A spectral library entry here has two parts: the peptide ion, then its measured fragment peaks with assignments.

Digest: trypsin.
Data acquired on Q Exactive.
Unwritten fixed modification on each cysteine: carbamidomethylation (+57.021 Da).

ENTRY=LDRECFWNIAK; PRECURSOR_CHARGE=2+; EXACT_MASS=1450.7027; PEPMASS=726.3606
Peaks
1121.487 100% (b8+)
979.449 38% (a7+)
1206.573 35% (y9-NH3+)
1007.445 33% (b7+)
793.367 33% (a6+)
159.092 33% (imm. W)
821.364 33% (b6+)
218.150 32% (y2+)
129.103 31% (y1-H2O+)
147.113 26% (y1+)
130.066 23%
130.087 21% (y1-NH3+)
120.081 17% (imm. F)
1093.490 15% (a8+)
1451.709 14% (precursor+)
992.429 14%
200.140 12% (y2-H2O+)
674.296 9% (b5+)
1305.591 7%
1277.620 6%
284.104 6%
301.129 5% (int WN)
1104.450 5% (b8-NH3+)
331.235 5% (y3+)
1234.568 5% (b9+)
201.123 4% (a2+)
514.265 4% (b4+)
187.087 4%
385.220 4% (b3+)
228.135 3% (int NI)
445.279 3% (y4+)
1278.606 3%
1065.589 3%
1323.610 3%
893.372 3%
368.193 3% (b3-NH3+)
1322.607 3%
183.114 3%
894.363 3%
947.407 3%
1077.481 3%
646.300 2% (a5+)
978.455 2%
964.431 2%
334.155 2% (int FW)
497.234 2% (b4-NH3+)
352.166 2%
1095.480 2%
657.270 2% (b5-NH3+)
175.120 1%
1024.468 1%
155.118 1%
618.291 1%
239.152 1%
101.108 1% (imm. K)
132.081 1%
1050.484 1% (y8-NH3+)
865.374 1%
1009.431 1%
1076.464 1%
486.268 1% (a4+)
1064.588 1%
595.278 1%
448.195 1%
Match probability: 99%

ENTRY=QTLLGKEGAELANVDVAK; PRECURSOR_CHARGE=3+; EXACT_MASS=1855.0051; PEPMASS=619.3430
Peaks
1237.562 100%
129.102 61% (y1-H2O+)
147.113 29% (y1+)
716.392 26% (y7+)
218.150 25% (y2+)
186.124 20%
130.086 20% (y1-NH3+)
212.103 18% (b2-H2O+)
140.071 17%
645.353 16% (y6+)
102.055 16% (imm. E)
432.245 14% (y4+)
317.219 14% (y3+)
246.091 13%
369.176 13%
184.108 12%
325.189 12% (b3-H2O+)
101.071 12% (a1+)
175.120 11%
120.081 11%
104.053 10%
829.473 10% (y8+)
136.076 10%
169.096 9%
186.087 9%
214.118 9%
194.092 8%
403.230 8%
1215.600 8% (y12+)
215.103 8%
315.166 8% (int GKE)
329.144 7% (int NVD)
572.266 7%
201.087 7%
400.182 7% (int ANVD)
240.134 7%
1086.568 7% (y11+)
215.139 7%
110.072 6%
531.317 6% (y5+)
159.113 6% (y3++)
129.066 6%
187.107 6%
199.181 6%
230.113 6% (b2+)
187.144 6%
1220.556 5%
213.087 4% (b2-NH3+)
1010.503 4% (b10-NH3+)
752.432 4% (b7-H2O+)
195.112 4%
438.270 4% (b4-H2O+)
487.248 4%
593.303 4%
197.128 4%
294.181 4%
307.176 4%
554.259 3%
685.348 3%
185.128 3%
719.387 3%
1601.310 3%
314.172 3% (y6-H2O++)
443.921 3%
Match probability: 99%